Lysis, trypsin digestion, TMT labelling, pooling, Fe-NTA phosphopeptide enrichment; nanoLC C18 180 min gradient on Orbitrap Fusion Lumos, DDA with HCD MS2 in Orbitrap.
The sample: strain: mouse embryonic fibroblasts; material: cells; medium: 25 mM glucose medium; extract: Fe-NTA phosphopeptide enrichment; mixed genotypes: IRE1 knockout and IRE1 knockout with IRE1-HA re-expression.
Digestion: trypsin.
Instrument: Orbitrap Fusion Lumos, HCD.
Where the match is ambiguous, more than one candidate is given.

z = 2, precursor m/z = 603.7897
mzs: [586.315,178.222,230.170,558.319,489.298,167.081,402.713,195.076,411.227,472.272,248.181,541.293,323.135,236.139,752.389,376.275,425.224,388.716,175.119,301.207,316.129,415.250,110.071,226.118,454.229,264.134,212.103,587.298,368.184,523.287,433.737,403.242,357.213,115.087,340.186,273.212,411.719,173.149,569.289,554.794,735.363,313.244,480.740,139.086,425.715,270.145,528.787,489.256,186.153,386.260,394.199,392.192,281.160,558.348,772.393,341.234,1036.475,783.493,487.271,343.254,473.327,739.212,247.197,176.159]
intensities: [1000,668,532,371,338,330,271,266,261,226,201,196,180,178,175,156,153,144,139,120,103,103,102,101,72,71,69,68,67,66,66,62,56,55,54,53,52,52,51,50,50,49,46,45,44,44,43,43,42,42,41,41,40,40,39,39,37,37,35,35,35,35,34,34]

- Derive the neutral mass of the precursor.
  1205.565 Da. Working: subtract the proton mass 1.00728 from the m/z, then multiply by 2.

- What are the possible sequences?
  [TMT6plex]-ANGNPS[Phospho]PQL
Probability correct: 99%

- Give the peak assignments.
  [(586.315, "b4"), (230.170, "intact tag"), (558.319, "a4"), (472.272, "b3"), (752.389, "b6-H3PO4"), (301.207, "b1"), (415.250, "b2"), (523.287, "y5-H3PO4"), (357.213, "y3"), (340.186, "y3-NH3"), (273.212, "a1"), (569.289, "b4-NH3")]

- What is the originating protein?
  Phospholipid transfer protein C2CD2L (C2cd2l, Q80X80), residues 698 to 706; it is shared, with other genes numbering 1.